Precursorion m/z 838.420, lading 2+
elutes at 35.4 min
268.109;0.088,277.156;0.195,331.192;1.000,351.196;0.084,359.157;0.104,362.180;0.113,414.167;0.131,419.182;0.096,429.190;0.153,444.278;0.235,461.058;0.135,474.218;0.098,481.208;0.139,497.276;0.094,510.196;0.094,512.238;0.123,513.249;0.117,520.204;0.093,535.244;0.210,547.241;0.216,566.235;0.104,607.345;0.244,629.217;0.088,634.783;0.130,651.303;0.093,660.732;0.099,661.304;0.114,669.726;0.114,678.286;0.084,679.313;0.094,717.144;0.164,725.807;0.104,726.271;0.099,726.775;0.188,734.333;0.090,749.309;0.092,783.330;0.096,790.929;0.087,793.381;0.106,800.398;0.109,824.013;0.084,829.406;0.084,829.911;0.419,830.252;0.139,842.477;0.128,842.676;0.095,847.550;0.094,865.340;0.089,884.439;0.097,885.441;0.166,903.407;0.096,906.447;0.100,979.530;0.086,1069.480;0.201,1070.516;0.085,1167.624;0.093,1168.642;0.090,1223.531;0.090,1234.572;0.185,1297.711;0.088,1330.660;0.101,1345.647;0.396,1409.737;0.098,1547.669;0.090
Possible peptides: {"HENQGILNYYIPSK": 0.99}
PTMs: none
Chemical formula: C76H114N20O23
Cleavages seen: 9 of 13
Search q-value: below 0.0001
Precursor neutral mass: 1674.825 Da
Stretches of unproven order: H1-E2, N3-Q4, P12-K14
Peak assignments: y3 (331.192), p-NH3 2+ (829.911), b11 (1345.647), y5 (607.345), y4 (444.278), b6-H2O (661.304), b5 (566.235), b8 (906.447), y12 (1409.737), y7 (884.439), b6 (679.313), y10 (1167.624), y8-H2O (979.530), p-H2O 2+ (829.406)

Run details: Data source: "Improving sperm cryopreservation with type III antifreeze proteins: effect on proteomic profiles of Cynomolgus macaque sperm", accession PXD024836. enzyme=trypsin. Instrument for these spectra: timsTOF Pro.